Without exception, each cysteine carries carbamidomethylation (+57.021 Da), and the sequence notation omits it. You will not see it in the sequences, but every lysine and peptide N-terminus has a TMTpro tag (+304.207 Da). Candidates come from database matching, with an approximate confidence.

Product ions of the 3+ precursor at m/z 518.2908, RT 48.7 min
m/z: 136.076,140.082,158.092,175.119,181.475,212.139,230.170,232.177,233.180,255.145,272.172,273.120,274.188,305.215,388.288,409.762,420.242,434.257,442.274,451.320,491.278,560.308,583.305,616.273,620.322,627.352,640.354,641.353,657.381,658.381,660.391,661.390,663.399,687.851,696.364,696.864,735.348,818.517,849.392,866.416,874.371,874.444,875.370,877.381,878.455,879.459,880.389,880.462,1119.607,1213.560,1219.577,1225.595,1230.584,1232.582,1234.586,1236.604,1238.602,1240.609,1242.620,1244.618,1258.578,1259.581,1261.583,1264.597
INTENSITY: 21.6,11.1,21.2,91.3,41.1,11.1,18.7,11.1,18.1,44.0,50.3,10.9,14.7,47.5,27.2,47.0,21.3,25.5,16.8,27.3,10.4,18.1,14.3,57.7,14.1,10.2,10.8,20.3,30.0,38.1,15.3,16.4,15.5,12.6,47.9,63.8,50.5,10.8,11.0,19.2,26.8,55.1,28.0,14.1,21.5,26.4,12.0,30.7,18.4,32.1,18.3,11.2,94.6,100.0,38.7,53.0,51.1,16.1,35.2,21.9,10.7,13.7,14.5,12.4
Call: EGEN(deam)NKPR, secure
Monoisotopic mass: 1551.8502 Da
Mass error: +0.2 ppm
Explained intensity: 26%
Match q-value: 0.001
Fragment assignments:
m/z 158.092: y1-NH3
m/z 175.119: y1
m/z 255.145: y2-NH3
m/z 272.172: y2
m/z 305.215: whole tag
m/z 409.762: y4²⁺
m/z 434.257: b1
m/z 491.278: b2
m/z 560.308: y7²⁺
m/z 620.322: b3
m/z 641.353: b6²⁺
m/z 735.348: b4
m/z 818.517: y4
m/z 849.392: b5
m/z 1119.607: y7

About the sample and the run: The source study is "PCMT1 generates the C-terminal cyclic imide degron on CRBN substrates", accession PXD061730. Species listed for the study: Homo sapiens and Mus musculus. The study tests whether the enzyme PCMT1 forms the C-terminal cyclic imide degron recognised by cereblon (CRBN), and how PCMT1 and CRBN regulate substrates such as GLUL and PPA1. The deposited runs are high-pH fractions of one TMT-multiplexed proteome of hippocampus from wild-type and Crbn knockout mice, with 4 mice per genotype. Urea lysis, reduction and alkylation, methanol-chloroform precipitation, Lys-C/trypsin digestion, TMTpro 16-plex labelling, high-pH reverse-phase fractionation into 20 pooled fractions, LC-MS/MS on an Orbitrap Eclipse. The digest was prepared with trypsin. Spectra were acquired by HCD fragmentation; the instrument was Orbitrap Eclipse.